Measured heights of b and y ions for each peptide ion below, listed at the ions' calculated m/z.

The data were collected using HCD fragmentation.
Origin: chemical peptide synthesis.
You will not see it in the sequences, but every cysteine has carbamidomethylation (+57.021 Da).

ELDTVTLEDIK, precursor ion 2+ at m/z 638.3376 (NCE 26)
{147.113, 5} (y1),{243.134, 12} (b2),
{260.197, 10} (y2),{358.161, 5} (b3),
{375.224, 7} (y3),{459.209, 8} (b4),
{504.266, 12} (y4),{558.277, 3} (b5),
{617.350, 18} (y5),{659.325, 2} (b6),
{718.398, 100} (y6),{817.467, 30} (y7),
{918.514, 19} (y8),{1033.541, 44} (y9)

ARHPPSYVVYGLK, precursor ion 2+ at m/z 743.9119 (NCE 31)
{147.113, 53} (y1),{228.146, 42} (b2),
{260.197, 26} (y2),{317.218, 59} (y3),
{323.675, 3} (b6 2+),{365.204, 45} (b3),
{405.206, 26} (b7 2+),{454.741, 100} (b8 2+),
{462.257, 5} (b4),{480.282, 70} (y4),
{504.275, 67} (b9 2+),{561.813, 11} (y10 2+),
{579.350, 22} (y5),{585.806, 21} (b10 2+),
{614.317, 99} (b11 2+),{630.343, 8} (y11 2+),
{670.859, 17} (b12 2+),{678.419, 5} (y6),
{708.393, 2} (y12 2+),{809.405, 16} (b7),
{841.482, 3} (y7),{908.474, 35} (b8),
{928.514, 3} (y8),{1007.542, 62} (b9),
{1025.567, 12} (y9),{1122.619, 48} (y10),
{1170.605, 29} (b10),{1227.627, 43} (b11),
{1259.678, 26} (y11),{1340.711, 23} (b12)

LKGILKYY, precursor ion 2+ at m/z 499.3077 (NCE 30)
{182.081, 30} (y1),{242.186, 85} (b2),
{299.208, 8} (b3),{345.145, 29} (y2),
{408.771, 12} (b7 2+),{412.292, 34} (b4),
{442.766, 79} (y7 2+),{473.239, 33} (y3),
{525.376, 8} (b5),{586.324, 28} (y4),
{653.471, 15} (b6),{699.408, 7} (y5),
{756.429, 100} (y6),{816.534, 9} (b7),
{884.524, 14} (y7)

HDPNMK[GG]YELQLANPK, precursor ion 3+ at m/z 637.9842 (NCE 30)
{147.113, 12} (y1),{244.166, 62} (y2),
{253.093, 100} (b2),{358.208, 30} (y3),
{419.187, 13} (b6 2+),{429.246, 30} (y4),
{464.189, 19} (b4),{500.719, 8} (b7 2+),
{538.293, 3} (y9 2+),{542.330, 46} (y5),
{565.240, 12} (b8 2+),{595.229, 50} (b5),
{621.782, 7} (b9 2+),{659.362, 7} (y10 2+),
{670.388, 56} (y6),{685.812, 6} (b10 2+),
{724.882, 4} (y11 2+),{783.472, 68} (y7),
{830.430, 23} (y13 2+),{837.367, 23} (b6),
{912.515, 51} (y8),{1000.431, 10} (b7),
{1075.578, 52} (y9),{1129.473, 8} (b8),
{1242.557, 3} (b9),{1317.716, 4} (y10)

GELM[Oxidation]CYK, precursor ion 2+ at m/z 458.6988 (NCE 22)
{147.113, 10} (y1),{187.071, 49} (b2),
{300.155, 10} (b3),{310.176, 5} (y2),
{365.667, 63} (y5 2+),{430.188, 5} (y6 2+),
{447.191, 4} (b4),{470.207, 19} (y3),
{617.242, 46} (y4),{730.326, 100} (y5),
{770.285, 3} (b6)

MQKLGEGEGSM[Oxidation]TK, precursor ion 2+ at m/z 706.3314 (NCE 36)
{147.113, 13} (y1),{248.160, 18} (y2),
{260.106, 100} (b2),{388.201, 14} (b3),
{395.196, 14} (y3),{482.228, 7} (y4),
{501.285, 57} (b4),{539.249, 29} (y5),
{558.307, 2} (b5),{576.782, 30} (y11 2+),
{668.292, 6} (y6),{687.349, 6} (b6),
{725.313, 39} (y7),{854.356, 10} (y8),
{911.378, 88} (y9),{1024.462, 55} (y10),
{1152.557, 25} (y11)

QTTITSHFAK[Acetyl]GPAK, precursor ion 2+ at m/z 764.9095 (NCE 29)
{147.113, 15} (y1),{230.114, 29} (b2),
{315.203, 14} (y3),{331.161, 11} (b3),
{372.224, 48} (y4),{449.251, 4} (y8 2+),
{492.767, 6} (y9 2+),{542.330, 22} (y5),
{543.291, 16} (y10 2+),{599.833, 11} (y11 2+),
{613.367, 28} (y6),{650.356, 45} (y12 2+),
{700.880, 14} (y13 2+),{760.435, 36} (y7),
{897.494, 35} (y8),{916.452, 6} (b8),
{984.526, 60} (y9),{987.489, 12} (b9),
{1085.574, 100} (y10),{1157.595, 7} (b10),
{1198.658, 33} (y11),{1214.616, 4} (b11),
{1299.706, 32} (y12),{1382.706, 4} (b13)

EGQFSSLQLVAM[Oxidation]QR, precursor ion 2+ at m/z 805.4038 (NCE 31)
{175.119, 15} (y1),{187.071, 2} (b2),
{303.178, 17} (y2),{315.130, 65} (b3),
{431.234, 1} (y7 2+),{450.213, 28} (y3),
{462.198, 12} (b4),{521.250, 100} (y4),
{549.230, 7} (b5),{620.318, 70} (y5),
{636.262, 2} (b6),{648.342, 1} (y11 2+),
{733.403, 65} (y6),{749.346, 5} (b7),
{861.461, 75} (y7),{877.405, 5} (b8),
{974.545, 36} (y8),{990.489, 5} (b9),
{1061.577, 50} (y9),{1089.557, 1} (b10),
{1148.609, 63} (y10),{1295.678, 28} (y11)

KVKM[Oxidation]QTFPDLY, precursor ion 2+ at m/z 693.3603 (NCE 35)
{182.081, 74} (y1),{228.171, 19} (b2),
{295.165, 68} (y2),{356.266, 14} (b3),
{366.707, 4} (b6 2+),{410.192, 3} (y3),
{440.241, 23} (b7 2+),{488.768, 12} (b8 2+),
{503.301, 5} (b4),{507.245, 74} (y4),
{546.281, 100} (b9 2+),{602.823, 13} (b10 2+),
{631.360, 11} (b5),{654.313, 9} (y5),
{732.407, 16} (b6),{879.476, 58} (b7),
{1091.555, 21} (b9),{1158.550, 2} (y9),
{1204.639, 3} (b10)

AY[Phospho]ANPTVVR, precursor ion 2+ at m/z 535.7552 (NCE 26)
{175.119, 8} (y1),{274.187, 20} (y2),
{286.182, 2} (y5 2+),{315.074, 58} (b2),
{343.203, 1} (y6 2+),{373.256, 6} (y3),
{386.111, 27} (b3),{474.303, 6} (y4),
{500.154, 34} (b4),{500.237, 2} (y8 2+),
{571.356, 100} (y5),{597.207, 1} (b5),
{685.399, 28} (y6),{698.255, 1} (b6),
{756.436, 53} (y7),{797.323, 3} (b7),
{896.391, 2} (b8),{999.466, 5} (y8)

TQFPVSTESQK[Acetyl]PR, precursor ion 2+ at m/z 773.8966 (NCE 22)
{230.114, 54} (b2),{272.172, 12} (y2),
{377.182, 54} (b3),{442.277, 8} (y3),
{570.336, 1} (y4),{573.303, 8} (b5),
{585.809, 44} (y10 2+),{657.368, 7} (y5),
{659.344, 95} (y11 2+),{660.335, 4} (b6),
{723.373, 1} (y12 2+),{761.383, 2} (b7),
{786.410, 6} (y6),{887.458, 10} (y7),
{974.490, 20} (y8),{977.457, 1} (b9),
{1073.559, 5} (y9),{1105.516, 2} (b10),
{1170.611, 100} (y10),{1275.622, 6} (b11),
{1317.680, 28} (y11)